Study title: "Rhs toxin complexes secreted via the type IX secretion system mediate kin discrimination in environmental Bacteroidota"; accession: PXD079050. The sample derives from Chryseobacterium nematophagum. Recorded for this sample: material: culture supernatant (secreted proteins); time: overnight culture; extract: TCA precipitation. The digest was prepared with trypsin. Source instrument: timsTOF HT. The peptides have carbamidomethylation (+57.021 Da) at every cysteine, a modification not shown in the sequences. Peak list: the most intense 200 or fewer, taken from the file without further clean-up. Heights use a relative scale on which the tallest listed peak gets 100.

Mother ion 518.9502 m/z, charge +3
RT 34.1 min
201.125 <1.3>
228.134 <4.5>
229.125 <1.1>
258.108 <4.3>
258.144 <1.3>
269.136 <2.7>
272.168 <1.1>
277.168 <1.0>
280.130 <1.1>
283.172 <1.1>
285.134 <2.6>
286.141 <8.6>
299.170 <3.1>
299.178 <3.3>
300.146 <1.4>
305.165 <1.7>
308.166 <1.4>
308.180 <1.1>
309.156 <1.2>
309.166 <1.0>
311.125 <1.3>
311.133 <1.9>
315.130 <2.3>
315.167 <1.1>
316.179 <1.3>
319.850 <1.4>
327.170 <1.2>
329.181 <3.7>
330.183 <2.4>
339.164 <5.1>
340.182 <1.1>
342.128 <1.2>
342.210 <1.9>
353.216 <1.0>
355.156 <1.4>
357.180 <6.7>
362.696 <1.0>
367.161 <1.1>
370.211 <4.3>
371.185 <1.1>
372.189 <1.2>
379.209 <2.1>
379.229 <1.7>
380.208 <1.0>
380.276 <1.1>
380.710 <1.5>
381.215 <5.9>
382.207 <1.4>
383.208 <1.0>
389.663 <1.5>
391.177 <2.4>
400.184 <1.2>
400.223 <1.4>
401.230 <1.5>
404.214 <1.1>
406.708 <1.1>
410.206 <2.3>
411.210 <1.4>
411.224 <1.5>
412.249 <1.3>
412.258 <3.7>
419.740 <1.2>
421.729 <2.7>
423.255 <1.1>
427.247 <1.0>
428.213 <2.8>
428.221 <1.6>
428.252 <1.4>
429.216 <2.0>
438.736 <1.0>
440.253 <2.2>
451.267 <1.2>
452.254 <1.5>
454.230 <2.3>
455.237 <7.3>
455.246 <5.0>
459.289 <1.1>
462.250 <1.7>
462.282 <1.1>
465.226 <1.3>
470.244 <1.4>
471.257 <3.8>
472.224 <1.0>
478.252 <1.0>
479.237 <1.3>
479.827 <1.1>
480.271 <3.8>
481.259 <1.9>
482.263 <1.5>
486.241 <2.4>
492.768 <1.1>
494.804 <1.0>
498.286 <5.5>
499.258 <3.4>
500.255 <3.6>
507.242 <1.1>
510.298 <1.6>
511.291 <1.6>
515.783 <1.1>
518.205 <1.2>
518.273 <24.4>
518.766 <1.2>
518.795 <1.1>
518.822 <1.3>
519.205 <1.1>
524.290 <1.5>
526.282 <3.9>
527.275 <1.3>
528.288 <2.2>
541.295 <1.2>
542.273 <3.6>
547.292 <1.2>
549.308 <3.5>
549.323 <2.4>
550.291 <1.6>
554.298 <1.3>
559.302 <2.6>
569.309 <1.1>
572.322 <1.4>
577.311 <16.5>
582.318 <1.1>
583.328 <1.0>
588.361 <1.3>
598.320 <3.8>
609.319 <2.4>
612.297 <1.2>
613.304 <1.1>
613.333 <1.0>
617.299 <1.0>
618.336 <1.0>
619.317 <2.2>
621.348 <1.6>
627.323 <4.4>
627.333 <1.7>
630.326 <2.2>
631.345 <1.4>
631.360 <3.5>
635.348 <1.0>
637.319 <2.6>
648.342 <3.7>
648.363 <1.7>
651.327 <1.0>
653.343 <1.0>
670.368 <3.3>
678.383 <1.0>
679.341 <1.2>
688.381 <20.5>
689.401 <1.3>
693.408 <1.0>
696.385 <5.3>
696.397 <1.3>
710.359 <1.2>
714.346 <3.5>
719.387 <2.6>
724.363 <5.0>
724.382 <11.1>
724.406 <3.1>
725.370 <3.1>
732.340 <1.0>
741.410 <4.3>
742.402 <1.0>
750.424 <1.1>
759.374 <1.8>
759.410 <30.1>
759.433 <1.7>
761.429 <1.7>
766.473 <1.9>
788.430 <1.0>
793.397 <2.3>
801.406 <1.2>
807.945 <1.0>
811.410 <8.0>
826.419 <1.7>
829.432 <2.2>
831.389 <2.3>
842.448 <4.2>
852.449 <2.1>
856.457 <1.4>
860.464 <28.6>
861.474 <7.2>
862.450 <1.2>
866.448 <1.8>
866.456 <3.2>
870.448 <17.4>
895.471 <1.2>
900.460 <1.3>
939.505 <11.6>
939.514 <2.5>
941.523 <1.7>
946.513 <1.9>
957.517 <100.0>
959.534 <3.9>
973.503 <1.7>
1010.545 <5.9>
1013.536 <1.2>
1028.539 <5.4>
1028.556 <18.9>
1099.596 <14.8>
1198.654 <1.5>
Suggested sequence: VEGAVAAPTAGLHFSK
ID confidence: near certain, 99%
Modifications: none
Formula: C70H111N19O21
Precursor mass error: +5.5 ppm
Matched intensity: 50%
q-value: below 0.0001
Protein: S-adenosylmethionine:tRNA ribosyltransferase-isomerase (queA, A0A3M7LDS9)
Location: 179-194
Observed mass: 1553.829 Da
Stretches of unproven order: V1-G3, L12-H13, F14-K16
Explained peaks: 381.215 is y3 | 631.360 is y5 | 316.179 is y5^2 | 688.381 is y6 | 759.410 is y7 | 860.464 is y8 | 957.517 is y9 | 1028.556 is y10 | 1099.596 is y11 | 550.291 is y11^2 | 1198.654 is y12 | 635.348 is y13^2 | 286.141 is b3 | 357.180 is b4 | 527.275 is b6 | 598.320 is b7 | 500.255 is y4-18 | 670.368 is y6-18 | 741.410 is y7-18 | 742.402 is y7-17 | 842.448 is y8-18 | 421.729 is y8-18^2 | 939.505 is y9-18 | 1010.545 is y10-18 | 541.295 is y11-18^2 | 719.387 is y15-18^2 | 339.164 is b4-18 | 201.125 is a2 | 258.144 is a3 | 329.181 is a4 | 228.134 is internal-GAV | 258.108 is internal-EGA | 285.134 is internal-HF | 299.170 is internal-GAVA | 327.170 is internal-PTAG | 379.209 is internal-AGLH | 440.253 is internal-PTAGL | 577.311 is internal-PTAGLH | 380.208 is internal-AGLH isotope | 861.474 is y8 isotope